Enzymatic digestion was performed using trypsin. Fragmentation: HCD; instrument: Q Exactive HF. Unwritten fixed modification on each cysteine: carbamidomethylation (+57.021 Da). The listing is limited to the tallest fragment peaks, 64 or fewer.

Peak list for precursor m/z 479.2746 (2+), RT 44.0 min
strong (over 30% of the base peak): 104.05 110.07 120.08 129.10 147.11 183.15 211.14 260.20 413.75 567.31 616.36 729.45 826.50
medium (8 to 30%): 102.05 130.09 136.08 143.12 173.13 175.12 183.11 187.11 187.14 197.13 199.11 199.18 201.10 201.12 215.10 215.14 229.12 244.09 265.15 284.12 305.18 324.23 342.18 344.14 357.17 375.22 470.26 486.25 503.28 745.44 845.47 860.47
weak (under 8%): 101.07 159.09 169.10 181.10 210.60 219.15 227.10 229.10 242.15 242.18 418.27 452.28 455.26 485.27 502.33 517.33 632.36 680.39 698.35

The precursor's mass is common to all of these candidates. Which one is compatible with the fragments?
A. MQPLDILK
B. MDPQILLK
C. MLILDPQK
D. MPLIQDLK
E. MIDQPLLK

Selected: D, MPLIQDLK. Looking at matched b and y ions, we get 5 for A, 5 for B, 3 for C, 12 for D and 5 for E.

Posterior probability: 99%
Annotation: imm. Q (101.07), imm. M (104.05), y1-H2O (129.10), y1-NH3 (130.09), y1 (147.11), internal-PL-CO (183.15), a2 (201.10), internal-DL-CO (201.12), internal-PL (211.14), b2 (229.10), internal-DL (229.12), internal-IQ (242.15), y2-H2O (242.18), internal-QD (244.09), y2 (260.20), internal-PLI (324.23), b3 (342.18), internal-IQD (357.17), y3 (375.22), y7(2+) (413.75), internal-PLIQ (452.28), b4 (455.26), internal-LIQD (470.26), y4-H2O (485.27), y4-NH3 (486.25), y4 (503.28), internal-PLIQD (567.31), y5 (616.36), internal-PLIQDL (680.39), b6 (698.35), y6 (729.45), y7 (826.50)